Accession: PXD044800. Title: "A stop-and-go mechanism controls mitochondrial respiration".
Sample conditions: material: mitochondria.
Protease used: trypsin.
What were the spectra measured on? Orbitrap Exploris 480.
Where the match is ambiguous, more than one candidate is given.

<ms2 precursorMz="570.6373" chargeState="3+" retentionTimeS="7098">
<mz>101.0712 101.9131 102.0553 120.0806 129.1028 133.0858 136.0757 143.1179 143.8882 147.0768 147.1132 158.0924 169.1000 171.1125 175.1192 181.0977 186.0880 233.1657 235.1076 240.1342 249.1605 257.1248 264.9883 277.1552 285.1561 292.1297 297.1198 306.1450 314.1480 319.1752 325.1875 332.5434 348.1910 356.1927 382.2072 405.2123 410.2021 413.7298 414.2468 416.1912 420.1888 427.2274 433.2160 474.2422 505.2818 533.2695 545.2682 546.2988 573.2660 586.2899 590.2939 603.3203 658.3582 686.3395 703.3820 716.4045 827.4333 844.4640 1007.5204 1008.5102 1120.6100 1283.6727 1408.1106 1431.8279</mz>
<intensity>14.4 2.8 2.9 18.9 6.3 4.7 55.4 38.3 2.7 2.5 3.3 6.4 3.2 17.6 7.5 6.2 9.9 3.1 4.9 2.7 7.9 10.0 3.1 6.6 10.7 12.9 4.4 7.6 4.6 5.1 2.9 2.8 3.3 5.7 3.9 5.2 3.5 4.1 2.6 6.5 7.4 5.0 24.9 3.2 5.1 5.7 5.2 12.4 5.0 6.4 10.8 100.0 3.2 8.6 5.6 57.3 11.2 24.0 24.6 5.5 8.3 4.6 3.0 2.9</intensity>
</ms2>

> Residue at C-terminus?
R = arginine.

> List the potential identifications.
1. GLNAAYIYQIGLNGSR 99%

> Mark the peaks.
175.1192: y1; 319.1752: y3; 433.2160: y4; 546.2988: y5; 603.3203: y6; 716.4045: y7; 844.4640: y8; 1007.5204: y9; 1120.6100: y10; 1283.6727: y11; 171.1125: b2; 285.1561: b3; 356.1927: b4; 427.2274: b5; 590.2939: b6; 703.3820: b7; 158.0924: y1-NH3; 416.1912: y4-NH3; 586.2899: y6-NH3; 827.4333: y8-NH3; 413.7298: y8-H2O++; 410.2021: b5-NH3; 573.2660: b6-NH3; 143.1179: a2; 186.0880: int. NA; 235.1076: int. AY; 249.1605: int. YI-CO; 257.1248: int. NAA; 277.1552: int. YI; 292.1297: int. YQ; 306.1450: int. AAY; 348.1910: int. AYI; 405.2123: int. IYQ; 420.1888: int. NAAY; 101.0712: immonium Q; 136.0757: immonium Y

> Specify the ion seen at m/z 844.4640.
The peak at m/z 844.4640 is y8: the last 8 residues (QIGLNGSR), charge 1+.

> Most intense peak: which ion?
m/z 603.3203 is due to y6, that is, the last 6 residues (GLNGSR), charge 1+.